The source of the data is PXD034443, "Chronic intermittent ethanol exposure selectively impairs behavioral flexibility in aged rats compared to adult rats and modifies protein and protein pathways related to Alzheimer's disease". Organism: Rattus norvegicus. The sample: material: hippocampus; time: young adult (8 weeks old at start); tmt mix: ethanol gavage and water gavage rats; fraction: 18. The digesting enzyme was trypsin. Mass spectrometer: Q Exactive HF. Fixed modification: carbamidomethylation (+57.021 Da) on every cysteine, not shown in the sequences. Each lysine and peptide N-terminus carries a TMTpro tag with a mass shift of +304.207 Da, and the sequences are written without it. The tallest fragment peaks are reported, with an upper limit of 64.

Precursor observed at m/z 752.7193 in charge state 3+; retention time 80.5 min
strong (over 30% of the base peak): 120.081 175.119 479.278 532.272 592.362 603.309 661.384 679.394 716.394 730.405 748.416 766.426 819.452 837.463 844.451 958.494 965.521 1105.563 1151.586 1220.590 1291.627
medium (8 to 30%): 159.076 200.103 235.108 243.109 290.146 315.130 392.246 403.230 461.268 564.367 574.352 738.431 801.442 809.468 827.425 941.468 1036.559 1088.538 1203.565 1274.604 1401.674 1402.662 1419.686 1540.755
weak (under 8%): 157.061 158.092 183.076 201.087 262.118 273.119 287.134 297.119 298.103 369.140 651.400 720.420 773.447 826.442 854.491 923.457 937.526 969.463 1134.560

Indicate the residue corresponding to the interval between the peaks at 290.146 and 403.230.
They sit 113.084 apart, and that matches leucine or isoleucine (L/I) (residue mass 113.084).

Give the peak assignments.
175.119 [y1 +R] | 290.146 [y2 +D] | 403.230 [y3 +L] | 532.272 [y4 +E] | 603.309 [y5 +A] | 716.394 [y6 +L] | 844.451 [y7 +Q] | 958.494 [y8 +N] | 1105.563 [y9 +F] | 1220.590 [y10 +D] | 1291.627 [y11 +A] | 1419.686 [y12 +Q] | 392.246 [b1 +S] | 479.278 [b2 +S] | 592.362 [b3 +L] | 679.394 [b4 +S] | 766.426 [b5 +S] | 837.463 [b6 +A] | 965.521 [b7 +Q] | 1036.559 [b8 +A] | 1151.586 [b9 +D] | 1540.755 [b12 +FNQ] | 158.092 [y1-17] | 273.119 [y2-17] | 826.442 [y7-18] | 827.425 [y7-17] | 941.468 [y8-17] | 1088.538 [y9-17] | 1203.565 [y10-17] | 1274.604 [y11-17] | 1401.674 [y12-18] | 1402.662 [y12-17] | 461.268 [b2-18] | 574.352 [b3-18] | 661.384 [b4-18] | 748.416 [b5-18] | 819.452 [b6-18] | 1134.560 [b9-17] | 564.367 [a3] | 651.400 [a4] | 738.431 [a5] | 809.468 [a6] | 937.526 [a7] | 159.076 [int(SA)] | 183.076 [int(AE-18)] | 200.103 [int(AQ)] | 201.087 [int(AE)] | 243.109 [int(NQ)] | 262.118 [int(FN)] | 287.134 [int(SAQ)] | 315.130 [int(QAD)] | 120.081 [immonium F]

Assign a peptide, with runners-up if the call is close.
SSLSSAQADFNQLAELDR
P(correct): 0.99

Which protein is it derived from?
Spectrin alpha chain, non-erythrocytic 1 (Sptan1, P16086), residues 2138 to 2155 (other genes whose proteins hold it: 3).